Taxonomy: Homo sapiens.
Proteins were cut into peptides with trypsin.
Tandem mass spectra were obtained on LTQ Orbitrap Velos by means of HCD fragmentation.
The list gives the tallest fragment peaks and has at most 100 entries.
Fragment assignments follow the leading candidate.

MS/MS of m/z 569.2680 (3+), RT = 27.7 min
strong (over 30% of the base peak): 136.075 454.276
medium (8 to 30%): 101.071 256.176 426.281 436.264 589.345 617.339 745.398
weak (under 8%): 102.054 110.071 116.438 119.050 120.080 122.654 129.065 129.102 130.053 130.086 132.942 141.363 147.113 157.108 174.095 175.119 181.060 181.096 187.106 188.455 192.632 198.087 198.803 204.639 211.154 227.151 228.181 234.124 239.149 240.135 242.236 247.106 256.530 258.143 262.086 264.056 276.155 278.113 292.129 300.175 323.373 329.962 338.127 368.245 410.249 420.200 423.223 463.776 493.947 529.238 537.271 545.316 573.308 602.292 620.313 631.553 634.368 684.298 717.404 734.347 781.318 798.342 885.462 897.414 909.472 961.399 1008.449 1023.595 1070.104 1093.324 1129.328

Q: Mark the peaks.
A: 147.113 y(1), 276.155 y(2), 423.223 y(3), 537.271 y(4), 684.298 y(5), 798.342 y(6), 961.399 y(7), 256.176 b(2), 454.276 b(4), 617.339 b(5), 745.398 b(6), 129.102 y(1)-H2O, 130.086 y(1)-NH3, 258.143 y(2)-H2O, 734.347 y(6)-CH4SO, 781.318 y(6)-NH3, 897.414 y(7)-CH4SO, 239.149 b(2)-NH3, 120.080 b(2)-NH3++, 436.264 b(4)-H2O, 228.181 a(2), 426.281 a(4), 589.345 a(5), 717.404 a(6), 262.086 internal NM(ox), 278.113 internal YN, 292.129 internal YQ, 101.071 imm Q, 102.054 imm E, 136.075 imm Y

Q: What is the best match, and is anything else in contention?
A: RVPTYQYNM(ox)NFEK
Probability: 99%

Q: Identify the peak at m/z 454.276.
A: At m/z 454.276: b(4), corresponding to the first 4 residues (RVPT), charge 1+.

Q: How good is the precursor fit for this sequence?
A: The m/z should be 569.2716 in theory, so the error is -6.3 ppm.

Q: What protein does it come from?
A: Caspase-7 (CASP7, P55210), residues 54 to 66.

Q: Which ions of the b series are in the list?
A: b2, b4, b5 and b6.